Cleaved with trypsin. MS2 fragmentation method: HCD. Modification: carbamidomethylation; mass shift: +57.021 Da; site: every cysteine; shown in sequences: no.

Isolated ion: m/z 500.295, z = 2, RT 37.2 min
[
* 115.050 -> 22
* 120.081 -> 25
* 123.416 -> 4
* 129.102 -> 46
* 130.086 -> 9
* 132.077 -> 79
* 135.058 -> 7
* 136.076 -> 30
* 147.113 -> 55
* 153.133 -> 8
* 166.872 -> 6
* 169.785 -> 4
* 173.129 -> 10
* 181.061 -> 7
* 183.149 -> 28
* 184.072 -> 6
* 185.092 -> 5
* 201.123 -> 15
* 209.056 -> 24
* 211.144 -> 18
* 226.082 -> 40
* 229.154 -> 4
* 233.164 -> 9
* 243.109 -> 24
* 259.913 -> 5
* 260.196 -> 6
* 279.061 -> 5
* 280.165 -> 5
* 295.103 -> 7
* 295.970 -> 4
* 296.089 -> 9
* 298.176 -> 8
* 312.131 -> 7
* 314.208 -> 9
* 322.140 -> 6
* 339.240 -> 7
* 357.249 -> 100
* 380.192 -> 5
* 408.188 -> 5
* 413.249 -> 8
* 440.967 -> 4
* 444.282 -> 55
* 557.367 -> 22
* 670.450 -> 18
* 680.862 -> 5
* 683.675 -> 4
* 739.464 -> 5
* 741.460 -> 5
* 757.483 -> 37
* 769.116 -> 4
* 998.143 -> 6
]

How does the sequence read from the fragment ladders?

Precursor m/z 500.295 at 2+ works out to 998.575 Da neutral mass.

y ladder from the C-terminus, baseline water + proton = 19.018:
y1 147.113: +128.095 = K
y2 260.196: +113.083 = L/I
y3 357.249: +97.053 = P
y4 444.282: +87.033 = S
y5 557.367: +113.085 = L/I
y6 670.450: +113.083 = L/I
y7 757.483: +87.033 = S
MH+ - last y ion: 242.10 = tentatively N + Q, order unknown

What the steps support is (242.10 Da)SLLSPLK; they leave the rest open. L stands for leucine or isoleucine, which have the same mass.

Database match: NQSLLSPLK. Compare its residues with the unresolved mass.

NQ weighs 242.102, for the gap of 242.10.
The whole peptide comes to 998.576 Da, against 998.575 measured.

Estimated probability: 99%
Labelled peaks: 147.113 [y1] | 260.196 [y2] | 357.249 [y3] | 444.282 [y4] | 557.367 [y5] | 670.450 [y6] | 757.483 [y7] | 243.109 [b2] | 129.102 [y1-H2O] | 130.086 [y1-NH3] | 339.240 [y3-H2O] | 226.082 [b2-NH3] | 312.131 [b3-H2O] | 173.129 [internal SL-CO] | 183.149 [internal PL-CO] | 185.092 [internal SP] | 201.123 [internal SL] | 211.144 [internal PL] | 280.165 [internal LSP-H2O] | 298.176 [internal LSP] | 314.208 [internal SLL]